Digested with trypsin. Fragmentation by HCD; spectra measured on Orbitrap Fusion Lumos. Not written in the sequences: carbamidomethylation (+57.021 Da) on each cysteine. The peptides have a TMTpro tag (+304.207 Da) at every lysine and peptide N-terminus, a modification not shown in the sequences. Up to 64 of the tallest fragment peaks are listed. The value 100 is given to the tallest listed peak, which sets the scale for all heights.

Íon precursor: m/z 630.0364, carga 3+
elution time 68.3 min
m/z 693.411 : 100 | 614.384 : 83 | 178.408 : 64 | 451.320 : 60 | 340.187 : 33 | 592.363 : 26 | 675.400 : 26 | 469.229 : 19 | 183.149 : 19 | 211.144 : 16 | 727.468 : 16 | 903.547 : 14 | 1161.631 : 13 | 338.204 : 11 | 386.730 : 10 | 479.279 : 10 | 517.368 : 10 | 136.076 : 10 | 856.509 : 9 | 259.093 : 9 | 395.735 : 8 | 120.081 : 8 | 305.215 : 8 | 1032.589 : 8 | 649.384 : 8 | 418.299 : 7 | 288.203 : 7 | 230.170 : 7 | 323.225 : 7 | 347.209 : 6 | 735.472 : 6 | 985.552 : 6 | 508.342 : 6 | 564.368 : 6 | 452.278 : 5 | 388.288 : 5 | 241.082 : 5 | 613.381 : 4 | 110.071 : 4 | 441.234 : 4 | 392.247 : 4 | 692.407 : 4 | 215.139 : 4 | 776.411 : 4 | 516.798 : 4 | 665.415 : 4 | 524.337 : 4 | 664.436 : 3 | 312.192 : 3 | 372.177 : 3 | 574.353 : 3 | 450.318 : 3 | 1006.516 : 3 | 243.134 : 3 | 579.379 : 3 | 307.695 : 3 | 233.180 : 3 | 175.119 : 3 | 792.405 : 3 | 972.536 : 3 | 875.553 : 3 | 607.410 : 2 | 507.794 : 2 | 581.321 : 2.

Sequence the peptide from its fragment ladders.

For precursor m/z 630.0364 and charge 3+: neutral mass 1887.087 Da.

y series, read from the C-terminus, starting from water plus a proton (19.018):
y1 451.320: +432.302 = K(+304.21)
y2 614.384: +163.064 = Y
y3 727.468: +113.084 = L/I
y4 856.509: +129.041 = E
y5 985.552: +129.043 = E
Remainder from the last y ion to MH+: 902.54 = a gap that this step does not resolve

b-ion series, N-terminus onward, starting at 1.007 (a proton):
b1 392.247: +391.240 = S with the terminal +304.21
b2 479.279: +87.032 = S
b3 592.363: +113.084 = L/I
b4 693.411: +101.048 = T
b6 903.547: +210.136 = a gap, perhaps L/I + P
b7 1032.589: +129.042 = E
b8 1161.631: +129.042 = E
MH+ minus water minus the last b ion: 708.45 = a gap that this step does not resolve

Reading, N- to C-terminus: SSLT[210.136]EELYK (unresolved stretches are given as masses). Any L could be I.

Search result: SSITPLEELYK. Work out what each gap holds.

PL weighs 210.137, for the gap of 210.136.
Its calculated mass is 1887.085 Da, and the precursor gives 1887.087.

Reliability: confident, 99%
Marked peaks: 136.076: immonium Y, 183.149: PL-28 internal, 211.144: PL internal, 215.139: IT internal, 241.082: EE-18 internal, 243.134: LE internal, 259.093: EE internal, 305.215: whole tag, 307.695: y2^2, 312.192: ITP internal, 340.187: PLE internal, 372.177: LEE internal, 392.247: b1, 441.234: TPLE internal, 451.320: y1, 469.229: PLEE internal, 479.279: b2, 564.368: a3, 574.353: b3-18, 592.363: b3, 614.384: y2, 665.415: a4, 675.400: b4-18, 693.411: b4, 727.468: y3, 856.509: y4, 875.553: a6, 903.547: b6, 985.552: y5, 1032.589: b7, 1161.631: b8